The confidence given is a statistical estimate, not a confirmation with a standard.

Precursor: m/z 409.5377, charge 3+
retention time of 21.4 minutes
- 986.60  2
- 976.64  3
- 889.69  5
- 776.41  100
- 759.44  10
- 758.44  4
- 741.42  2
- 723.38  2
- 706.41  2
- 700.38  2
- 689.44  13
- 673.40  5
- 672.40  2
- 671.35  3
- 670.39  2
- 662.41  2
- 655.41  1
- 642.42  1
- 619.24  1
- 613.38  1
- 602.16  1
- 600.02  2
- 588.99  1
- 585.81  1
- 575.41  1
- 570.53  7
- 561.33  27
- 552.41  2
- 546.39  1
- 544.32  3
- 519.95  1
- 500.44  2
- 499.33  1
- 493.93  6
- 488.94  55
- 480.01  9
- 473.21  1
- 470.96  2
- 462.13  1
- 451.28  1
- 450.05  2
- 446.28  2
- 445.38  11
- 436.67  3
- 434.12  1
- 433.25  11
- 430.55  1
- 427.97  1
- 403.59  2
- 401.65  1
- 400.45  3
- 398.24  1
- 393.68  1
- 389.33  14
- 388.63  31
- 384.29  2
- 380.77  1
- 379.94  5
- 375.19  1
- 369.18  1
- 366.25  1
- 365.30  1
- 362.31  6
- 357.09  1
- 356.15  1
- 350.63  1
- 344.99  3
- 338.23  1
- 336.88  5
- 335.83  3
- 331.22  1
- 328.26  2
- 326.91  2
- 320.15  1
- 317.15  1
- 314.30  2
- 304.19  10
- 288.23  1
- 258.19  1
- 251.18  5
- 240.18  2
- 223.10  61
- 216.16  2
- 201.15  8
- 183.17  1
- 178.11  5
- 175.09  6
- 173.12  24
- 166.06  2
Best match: SYSISQKEER (almost certain, 99%)
PTMs: none
Molecular formula: C51H83N15O20
Precursor mass error: -2.1 ppm
Explained intensity: 68%
Bond coverage: 9 of 9
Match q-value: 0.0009
Measured neutral mass: 1225.591 Da
Peak assignments: 175.09: y(1), 223.10: a(2), 251.18: b(2), 304.19: y(2), 388.63: y(6)(2+), 433.25: y(3), 434.12: y(3) 13C, 445.38: y(7)(2+), 480.01: y(8)-H2O(2+), 488.94: y(8)(2+), 544.32: y(4)-NH3, 561.33: y(4), 570.53: y(9)(2+), 671.35: y(5)-H2O, 672.40: y(5)-H2O 13C, 689.44: y(5), 758.44: y(6)-H2O, 759.44: y(6)-NH3, 776.41: y(6), 976.64: y(8)

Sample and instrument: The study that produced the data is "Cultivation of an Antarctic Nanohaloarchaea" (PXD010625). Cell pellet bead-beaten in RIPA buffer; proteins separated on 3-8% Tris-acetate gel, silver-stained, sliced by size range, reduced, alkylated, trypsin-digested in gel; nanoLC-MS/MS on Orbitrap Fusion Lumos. The sample: run type: fraction series; organism: Candidatus Nanohaloarchaeum antarcticus with Halorubrum lacusprofundi (enrichment co-culture); material: cells (whole cell protein extract); extract: SDS-PAGE gel slice, in-gel trypsin digest; fraction: gel slice below 52 kDa. Protein cleavage by trypsin. These spectra were measured on Orbitrap Fusion Lumos. MS2 resolution: low (0.5 m/z tolerance).